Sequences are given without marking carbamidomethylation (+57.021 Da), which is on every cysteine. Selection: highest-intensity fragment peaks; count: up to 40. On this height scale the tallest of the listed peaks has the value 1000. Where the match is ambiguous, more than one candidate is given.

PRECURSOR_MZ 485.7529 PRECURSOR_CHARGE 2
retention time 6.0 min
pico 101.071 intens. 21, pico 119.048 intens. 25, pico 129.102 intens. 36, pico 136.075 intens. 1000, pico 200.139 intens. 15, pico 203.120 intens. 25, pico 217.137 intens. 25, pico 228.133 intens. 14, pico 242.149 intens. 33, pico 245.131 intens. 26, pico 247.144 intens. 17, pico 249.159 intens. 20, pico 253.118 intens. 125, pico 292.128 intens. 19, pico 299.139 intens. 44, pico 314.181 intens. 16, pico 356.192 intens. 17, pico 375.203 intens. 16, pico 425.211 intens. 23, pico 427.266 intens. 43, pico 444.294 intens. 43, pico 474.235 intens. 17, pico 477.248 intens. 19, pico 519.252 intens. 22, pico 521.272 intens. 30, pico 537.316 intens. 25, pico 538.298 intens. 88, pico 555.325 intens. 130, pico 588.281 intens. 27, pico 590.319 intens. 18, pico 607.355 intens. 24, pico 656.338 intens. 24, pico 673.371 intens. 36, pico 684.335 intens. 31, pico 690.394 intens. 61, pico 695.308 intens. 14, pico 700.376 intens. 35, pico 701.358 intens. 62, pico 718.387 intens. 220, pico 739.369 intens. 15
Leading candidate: KANLQYYA
Probability: 0.99
Modifications: none; Chemical formula: C45H67N11O13; Monoisotopic mass: 969.4920 Da; Explained intensity: 78%; Bond coverage: 5 of 7; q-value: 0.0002; Observed mass: 969.491 Da
Fragment assignments:
imm Q: 101.07
imm Y: 136.08
b2: 200.14
int(NL): 228.13
int(LQ): 242.15
y2: 253.12
int(QY): 292.13
b3: 314.18
int(NLQ): 356.19
b4: 427.27
int(NLQY): 519.25
b5-H2O: 537.32
b5-NH3: 538.30
b5: 555.33
a6: 690.39
b6-H2O: 700.38
b6-NH3: 701.36
b6: 718.39

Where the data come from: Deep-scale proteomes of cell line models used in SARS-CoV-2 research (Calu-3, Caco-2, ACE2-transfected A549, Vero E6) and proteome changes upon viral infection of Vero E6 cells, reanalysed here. Digestion enzyme: trypsin. Measurements were performed with Orbitrap Fusion Lumos as the instrument.